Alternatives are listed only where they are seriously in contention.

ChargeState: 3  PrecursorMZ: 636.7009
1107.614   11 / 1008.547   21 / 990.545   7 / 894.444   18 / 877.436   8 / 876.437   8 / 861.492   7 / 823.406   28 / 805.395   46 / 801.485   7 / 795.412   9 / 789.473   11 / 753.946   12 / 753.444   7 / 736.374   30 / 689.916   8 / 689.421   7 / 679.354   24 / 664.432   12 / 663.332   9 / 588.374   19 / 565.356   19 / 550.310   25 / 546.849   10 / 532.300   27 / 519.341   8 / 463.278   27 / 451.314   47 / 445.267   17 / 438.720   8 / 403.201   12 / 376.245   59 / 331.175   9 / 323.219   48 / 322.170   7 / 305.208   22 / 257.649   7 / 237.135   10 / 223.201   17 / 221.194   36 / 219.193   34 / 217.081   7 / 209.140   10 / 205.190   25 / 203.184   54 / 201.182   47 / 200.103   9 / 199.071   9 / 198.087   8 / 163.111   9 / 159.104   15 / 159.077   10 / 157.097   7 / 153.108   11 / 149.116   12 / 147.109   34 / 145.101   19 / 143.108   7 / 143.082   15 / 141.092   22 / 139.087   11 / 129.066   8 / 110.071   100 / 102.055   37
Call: [iTRAQ8plex]-TLTGTTEVHVNK[iTRAQ8plex]
P(correct): 99%
Other contenders: -
Mods: an iTRAQ 8-plex tag on the N-terminus and an iTRAQ 8-plex tag on K12
Formula: C69[13C]14H142N22[15N]2O26
Share of listed intensity explained: 24%
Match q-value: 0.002
Observed mass: 1907.081 Da
Peak identities: 102.055 -> Imm-E, 110.071 -> Imm-H, 305.208 -> cleaved tag, 451.314 -> y1, 519.341 -> b2, 565.356 -> y2, 664.432 -> y3, 801.485 -> y4, 861.492 -> b6-H2O, 990.545 -> b7-H2O, 1008.547 -> b7, 1107.614 -> b8

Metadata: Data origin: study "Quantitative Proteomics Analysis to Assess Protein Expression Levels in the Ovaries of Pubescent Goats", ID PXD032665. Sample origin: Capra hircus. Digestion was done with trypsin. Tandem mass spectra were obtained on Q Exactive HF.